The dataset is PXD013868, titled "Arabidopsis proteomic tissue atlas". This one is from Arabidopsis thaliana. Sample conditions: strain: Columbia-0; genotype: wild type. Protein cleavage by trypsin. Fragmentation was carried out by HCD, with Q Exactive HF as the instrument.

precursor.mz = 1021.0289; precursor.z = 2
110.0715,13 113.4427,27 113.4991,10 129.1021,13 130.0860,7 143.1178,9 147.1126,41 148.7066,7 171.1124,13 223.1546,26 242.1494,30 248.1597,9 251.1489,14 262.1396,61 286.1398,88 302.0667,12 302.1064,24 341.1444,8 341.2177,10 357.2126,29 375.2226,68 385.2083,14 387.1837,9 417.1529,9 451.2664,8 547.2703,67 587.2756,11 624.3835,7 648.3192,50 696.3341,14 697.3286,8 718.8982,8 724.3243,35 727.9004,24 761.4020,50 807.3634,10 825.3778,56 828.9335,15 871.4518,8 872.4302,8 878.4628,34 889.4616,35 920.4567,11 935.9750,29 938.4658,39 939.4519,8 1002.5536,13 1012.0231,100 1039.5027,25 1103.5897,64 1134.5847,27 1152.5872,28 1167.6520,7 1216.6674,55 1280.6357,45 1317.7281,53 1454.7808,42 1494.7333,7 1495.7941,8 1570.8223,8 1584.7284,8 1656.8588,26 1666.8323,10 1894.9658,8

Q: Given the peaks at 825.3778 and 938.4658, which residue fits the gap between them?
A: The peaks are 113.0880 apart, matching leucine or isoleucine (L/I) with residue mass 113.0841.

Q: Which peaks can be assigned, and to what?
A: 147.1126 -> y1 | 262.1396 -> y2 | 375.2226 -> y3 | 547.2703 -> y5 | 648.3192 -> y6 | 761.4020 -> y7 | 889.4616 -> y8 | 1002.5536 -> y9 | 1103.5897 -> y10 | 1216.6674 -> y11 | 1317.7281 -> y12 | 1454.7808 -> y13 | 727.9004 -> y13++ | 1656.8588 -> y15 | 828.9335 -> y15++ | 878.4628 -> y16++ | 935.9750 -> y17++ | 171.1124 -> b2 | 286.1398 -> b3 | 385.2083 -> b4 | 587.2756 -> b6 | 724.3243 -> b7 | 825.3778 -> b8 | 938.4658 -> b9 | 1039.5027 -> b10 | 1152.5872 -> b11 | 1280.6357 -> b12 | 1666.8323 -> b16 | 1894.9658 -> b18 | 129.1021 -> y1-H2O | 130.0860 -> y1-NH3 | 357.2126 -> y3-H2O | 871.4518 -> y8-H2O | 872.4302 -> y8-NH3 | 718.8982 -> y13-H2O++ | 807.3634 -> b8-H2O | 920.4567 -> b9-H2O | 1134.5847 -> b11-H2O | 939.4519 -> b18-NH3++ | 143.1178 -> a2 | 696.3341 -> a7 | 1012.0231 -> precursor-H2O++ | 242.1494 -> LQ internal | 110.0715 -> imm H

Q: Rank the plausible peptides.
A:
1. AVDVSDHTITLQLTGDLDK	99%

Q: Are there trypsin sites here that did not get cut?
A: There are none.